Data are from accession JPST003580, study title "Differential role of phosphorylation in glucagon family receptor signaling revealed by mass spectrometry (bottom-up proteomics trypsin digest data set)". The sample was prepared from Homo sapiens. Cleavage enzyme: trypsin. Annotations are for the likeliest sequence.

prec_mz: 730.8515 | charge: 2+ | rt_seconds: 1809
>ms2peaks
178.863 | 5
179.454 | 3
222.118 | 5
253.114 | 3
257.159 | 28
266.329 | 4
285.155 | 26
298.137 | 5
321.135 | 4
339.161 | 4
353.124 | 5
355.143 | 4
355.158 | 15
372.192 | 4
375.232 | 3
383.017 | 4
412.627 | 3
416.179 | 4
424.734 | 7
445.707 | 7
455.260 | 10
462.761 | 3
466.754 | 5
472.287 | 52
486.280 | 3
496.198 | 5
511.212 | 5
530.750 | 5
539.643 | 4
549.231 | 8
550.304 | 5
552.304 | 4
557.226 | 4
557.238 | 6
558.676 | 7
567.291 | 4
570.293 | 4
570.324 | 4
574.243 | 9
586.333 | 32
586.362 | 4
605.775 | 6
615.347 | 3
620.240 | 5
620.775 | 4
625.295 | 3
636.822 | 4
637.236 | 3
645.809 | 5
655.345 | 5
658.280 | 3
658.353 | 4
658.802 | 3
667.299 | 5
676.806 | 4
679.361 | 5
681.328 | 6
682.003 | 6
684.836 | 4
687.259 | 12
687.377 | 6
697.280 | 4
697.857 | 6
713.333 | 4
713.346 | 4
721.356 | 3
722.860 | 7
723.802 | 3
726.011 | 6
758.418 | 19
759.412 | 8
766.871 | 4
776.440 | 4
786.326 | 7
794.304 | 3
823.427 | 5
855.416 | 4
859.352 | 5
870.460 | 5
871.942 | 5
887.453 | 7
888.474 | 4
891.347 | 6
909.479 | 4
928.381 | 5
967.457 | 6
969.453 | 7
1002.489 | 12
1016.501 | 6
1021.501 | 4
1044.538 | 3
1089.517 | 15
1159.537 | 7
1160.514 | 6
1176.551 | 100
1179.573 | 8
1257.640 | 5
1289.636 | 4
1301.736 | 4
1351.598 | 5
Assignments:
1176.551	y11+
472.287	y4+
586.333	y5+
257.159	a2+
285.155	b2+
758.418	y7+
1089.517	y10+
355.158	b3-NH3+
1002.489	y9+
455.260	y4-NH3+
574.243	b5+
1159.537	y11-NH3+
887.453	y8+
687.377	y6+
372.192	b3+
1289.636	y12+
416.179	int(EATN)
557.226	b5-NH3+
375.232	y3+
Peptide candidates:
  (cam)-NLSSDEATNPISR (confidence 85%)
  anything else (confidence 15%)
PTMs: carbamidomethylation on the N-terminus
Formula: C58H97N19O25
Bonds covered: 10 of 12
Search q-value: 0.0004
From protein: FMR1-interacting protein NUFIP2 (NUFIP2, Q7Z417)
Taxon: Homo sapiens
Measured neutral mass: 1459.688 Da